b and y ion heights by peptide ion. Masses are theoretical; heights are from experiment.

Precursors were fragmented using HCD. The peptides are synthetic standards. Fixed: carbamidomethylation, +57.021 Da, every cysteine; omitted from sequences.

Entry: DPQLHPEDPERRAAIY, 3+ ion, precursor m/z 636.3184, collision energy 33
182.081	20	y1
213.087	4	b2
295.165	2	y2
341.146	11	b3
375.224	7	y6++
454.230	6	b4
488.272	100	y8++
545.786	7	y9++
591.289	5	b5
610.307	3	y10++
658.833	42	y11++
727.363	26	y12++
749.442	2	y6
783.905	19	y13++
806.895	1	b14++
817.384	6	b7
847.934	5	y14++
932.411	3	b8
975.537	4	y8
1090.564	1	y9

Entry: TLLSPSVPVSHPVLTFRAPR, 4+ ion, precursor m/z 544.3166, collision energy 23
215.139	36	b2
328.223	9	b3
415.255	6	b4
492.953	10	y13+++
525.975	3	y14+++
528.819	2	y9++
554.986	2	y15+++
587.337	100	y16+++
597.349	2	y10++
616.348	38	y17+++
640.865	2	y11++
654.042	18	y18+++
690.399	1	y12++
738.925	61	y13++
788.460	2	y14++
831.976	4	y15++
880.502	5	y16++

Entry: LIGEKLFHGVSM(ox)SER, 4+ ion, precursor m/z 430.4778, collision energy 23
175.119	4	y1
196.100	1	y3++
227.175	14	b2
269.618	2	y4++
304.162	5	y2
313.134	4	y5++
365.550	1	b10+++
391.194	30	y3
394.561	2	b11+++
413.239	3	b4
436.224	2	y11+++
459.709	2	y8++
469.777	1	b8++
498.245	100	y13+++
533.243	2	y9++
535.940	43	y14+++
547.821	4	b10++
589.785	4	y10++
591.338	13	b11++
625.261	7	y5
653.832	4	y11++
664.855	1	b12++
746.864	2	y13++
781.351	3	y7

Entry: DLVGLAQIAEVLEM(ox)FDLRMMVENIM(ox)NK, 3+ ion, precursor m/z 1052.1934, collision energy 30
147.113	5	y1
229.118	100	b2
261.156	18	y2
328.187	27	b3
385.208	69	b4
408.191	18	y3
498.292	37	b5
521.275	8	y4
569.329	27	b6
635.318	11	y5
641.309	2	y10++
697.388	20	b7
697.851	8	y11++
755.365	4	y12++
764.361	11	y6
810.472	15	b8
828.899	2	y13++
863.429	5	y7
881.509	6	b9
902.417	10	y14++
966.938	11	y15++
994.470	2	y8
1023.480	20	y16++
1073.014	13	y17++
1125.510	2	y9
1137.536	19	y18++
1173.054	63	y19++
1229.596	37	y20++
1293.625	27	y21++
1329.144	42	y22++
1374.194	2	b24++
1385.686	6	y23++
1394.695	7	y11
1414.197	26	y24++
1463.731	2	y25++

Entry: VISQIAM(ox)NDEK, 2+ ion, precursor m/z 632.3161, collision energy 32
147.113	6	y1
213.160	69	b2
276.155	12	y2
300.192	9	b3
362.153	2	y6++
391.182	6	y3
418.695	2	y7++
428.250	13	b4
482.724	2	y8++
505.225	20	y4
526.240	4	y9++
541.334	4	b5
582.782	2	y10++
652.261	24	y5
723.298	92	y6
836.382	63	y7
964.440	11	y8
988.477	25	b9
1051.472	100	y9
1164.557	5	y10

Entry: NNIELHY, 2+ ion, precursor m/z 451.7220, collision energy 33
182.081	48	y1
229.093	36	b2
281.137	2	y4++
319.140	100	y2
337.679	2	y5++
342.177	6	b3
432.224	53	y3
471.220	2	b4
561.267	54	y4
674.351	24	y5
788.394	5	y6

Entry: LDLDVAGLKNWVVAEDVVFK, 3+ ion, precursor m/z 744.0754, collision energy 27
147.113	4	y1
229.118	28	b2
294.181	13	y2
342.202	6	b3
393.250	9	y3
404.216	2	y7++
453.750	8	y8++
457.229	20	b4
492.318	7	y4
503.284	1	y9++
520.293	1	b10++
556.298	11	b5
596.324	1	y10++
607.345	10	y5
613.332	24	b11++
627.335	9	b6
653.346	2	y11++
662.867	10	b12++
684.356	6	b7
712.401	3	b13++
717.393	7	y12++
736.388	25	y6
773.935	2	y13++
797.440	9	b8
802.446	18	y14++
807.425	65	y7
812.441	1	b15++
837.964	40	y15++
869.954	1	b16++
887.499	14	y16++
906.493	100	y8
925.535	3	b9
945.012	20	y17++
1001.554	18	y18++
1005.562	16	y9
1039.578	9	b10
1059.068	10	y19++
1191.641	4	y10
1225.658	15	b11
1305.684	5	y11
1324.726	9	b12

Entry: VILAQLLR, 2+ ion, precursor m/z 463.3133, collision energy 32
175.119	8	y1
213.160	21	b2
288.203	2	y2
326.244	2	b3
401.287	5	y3
529.346	13	y4
600.383	36	y5
713.467	100	y6
826.551	7	y7